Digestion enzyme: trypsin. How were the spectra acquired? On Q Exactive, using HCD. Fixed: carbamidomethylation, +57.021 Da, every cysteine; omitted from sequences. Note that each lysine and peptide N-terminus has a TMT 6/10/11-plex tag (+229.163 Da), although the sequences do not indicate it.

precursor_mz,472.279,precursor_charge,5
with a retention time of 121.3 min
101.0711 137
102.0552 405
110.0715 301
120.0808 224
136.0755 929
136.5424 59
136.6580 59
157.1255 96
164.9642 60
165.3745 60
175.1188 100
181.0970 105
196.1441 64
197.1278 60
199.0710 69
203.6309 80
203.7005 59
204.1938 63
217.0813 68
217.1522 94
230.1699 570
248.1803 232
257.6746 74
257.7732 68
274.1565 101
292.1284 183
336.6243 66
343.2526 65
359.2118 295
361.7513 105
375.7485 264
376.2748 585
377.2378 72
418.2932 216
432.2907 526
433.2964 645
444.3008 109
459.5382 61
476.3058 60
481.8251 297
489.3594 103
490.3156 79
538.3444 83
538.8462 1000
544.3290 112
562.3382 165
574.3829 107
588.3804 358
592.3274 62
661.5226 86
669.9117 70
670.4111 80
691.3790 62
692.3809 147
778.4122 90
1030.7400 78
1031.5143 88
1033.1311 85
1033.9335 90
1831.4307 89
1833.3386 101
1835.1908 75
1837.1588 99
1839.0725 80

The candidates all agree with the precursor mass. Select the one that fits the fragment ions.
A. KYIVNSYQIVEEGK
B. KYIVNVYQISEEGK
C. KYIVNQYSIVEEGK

Answer: B

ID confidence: 0.99
Peak labels: 376.2748 is y1, 433.2964 is y2, 217.1522 is y2^2, 562.3382 is y3, 691.3790 is y4, 778.4122 is y5, 375.7485 is b2^2, 432.2907 is b3^2, 481.8251 is b4^2, 538.8462 is b5^2, 588.3804 is b6^2, 669.9117 is b7^2, 544.3290 is y3-H2O, 199.0710 is internal SE-H2O, 217.0813 is internal SE, 292.1284 is internal YQ, 101.0711 is Imm-Q, 102.0552 is Imm-E, 136.0755 is Imm-Y, 230.1699 is cleaved tag, 670.4111 is b7^2 13C